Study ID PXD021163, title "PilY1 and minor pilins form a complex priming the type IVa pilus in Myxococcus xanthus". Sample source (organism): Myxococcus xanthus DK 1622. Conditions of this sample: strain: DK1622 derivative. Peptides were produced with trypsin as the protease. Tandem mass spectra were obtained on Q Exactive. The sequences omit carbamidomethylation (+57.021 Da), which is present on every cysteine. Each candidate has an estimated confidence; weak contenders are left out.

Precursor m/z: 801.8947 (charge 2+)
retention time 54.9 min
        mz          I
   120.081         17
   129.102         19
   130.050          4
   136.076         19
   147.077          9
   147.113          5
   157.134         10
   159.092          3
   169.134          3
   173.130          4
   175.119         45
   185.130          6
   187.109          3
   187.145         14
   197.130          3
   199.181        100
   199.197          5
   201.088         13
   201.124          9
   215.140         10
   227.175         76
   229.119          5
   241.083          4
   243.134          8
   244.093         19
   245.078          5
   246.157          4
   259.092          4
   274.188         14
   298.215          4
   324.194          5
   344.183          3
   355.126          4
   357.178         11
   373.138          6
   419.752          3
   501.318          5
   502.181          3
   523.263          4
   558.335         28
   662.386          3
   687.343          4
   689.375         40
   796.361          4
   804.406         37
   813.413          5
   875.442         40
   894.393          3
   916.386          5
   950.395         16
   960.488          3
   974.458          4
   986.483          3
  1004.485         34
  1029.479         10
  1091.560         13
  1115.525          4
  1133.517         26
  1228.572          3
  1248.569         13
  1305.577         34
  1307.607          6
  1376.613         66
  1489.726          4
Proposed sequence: ILAGDEEADMGNIVR
Certainty: high
Lower-ranked matches: none found
Modified residues: none
Mass error: +1.8 ppm
Bond coverage: 12 of 14
From protein: Probable ATP-binding protein YbiT (MXAN_4586, Q1D3L9)
Species: Myxococcus xanthus
Observed mass: 1601.775 Da
Annotated peaks: 175.119 y1, 274.188 y2, 501.318 y4, 558.335 y5, 689.375 y6, 804.406 y7, 875.442 y8, 1004.485 y9, 1133.517 y10, 1248.569 y11, 1305.577 y12, 1376.613 y13, 227.175 b2, 298.215 b3, 986.483 y9-H2O, 1115.525 y10-H2O, 199.181 a2, 157.134 int(LA-CO), 185.130 int(LA), 201.088 int(EA), 241.083 int(EE-H2O), 244.093 int(AGD), 245.078 int(DE), 259.092 int(EE), 357.178 int(LAGD), 373.138 int(AGDE)